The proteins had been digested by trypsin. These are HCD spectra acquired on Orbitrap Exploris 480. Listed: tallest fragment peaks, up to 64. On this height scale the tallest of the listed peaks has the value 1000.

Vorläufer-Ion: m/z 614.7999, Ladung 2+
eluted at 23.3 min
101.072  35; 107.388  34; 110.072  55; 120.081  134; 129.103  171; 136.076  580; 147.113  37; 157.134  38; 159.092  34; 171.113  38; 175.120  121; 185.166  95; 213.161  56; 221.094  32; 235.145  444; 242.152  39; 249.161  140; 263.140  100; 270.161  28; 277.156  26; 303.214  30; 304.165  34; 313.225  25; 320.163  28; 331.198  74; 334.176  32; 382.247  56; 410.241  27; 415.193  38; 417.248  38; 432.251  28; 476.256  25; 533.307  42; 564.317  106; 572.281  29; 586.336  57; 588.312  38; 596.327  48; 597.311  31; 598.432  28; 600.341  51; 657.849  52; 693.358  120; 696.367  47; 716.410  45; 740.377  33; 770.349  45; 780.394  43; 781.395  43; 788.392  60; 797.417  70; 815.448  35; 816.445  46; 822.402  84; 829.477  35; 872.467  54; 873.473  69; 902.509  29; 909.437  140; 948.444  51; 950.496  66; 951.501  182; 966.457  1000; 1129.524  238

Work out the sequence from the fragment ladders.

Precursor (2+) at m/z 614.7999: neutral mass 1227.585 Da.

y-ion series, C-terminus onward, starting at 19.018 (water plus a proton):
y1 175.120: +156.102 = R
y2 304.165: +129.045 = E
y3 417.248: +113.083 = L/I
y4 564.317: +147.069 = F
y5 693.358: +129.041 = E
y6 822.402: +129.044 = E
y7 909.437: +87.035 = S
y8 966.457: +57.020 = G
y9 1129.524: +163.067 = Y
Going from the last y ion to the whole peptide (MH+): 99.07 = V

The b series goes from the N-terminus, and its starting value is a proton (1.007):
b2 263.140: +262.133 = a gap (could be V + Y, in either order)
b3 320.163: +57.023 = G

The matched sequence, VYGSEEFIER, has a theoretical mass of 1227.577 Da. Telling L from I takes more than these masses.

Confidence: 99%
Labelled peaks: {"y1": 175.120, "y2": 304.165, "y3": 417.248, "y4": 564.317, "y5": 693.358, "y6": 822.402, "y7": 909.437, "y8": 966.457, "y9": 1129.524, "b2": 263.140, "b3": 320.163, "y8-18": 948.444, "a2": 235.145, "int(YG)": 221.094, "imm F": 120.081, "imm Y": 136.076}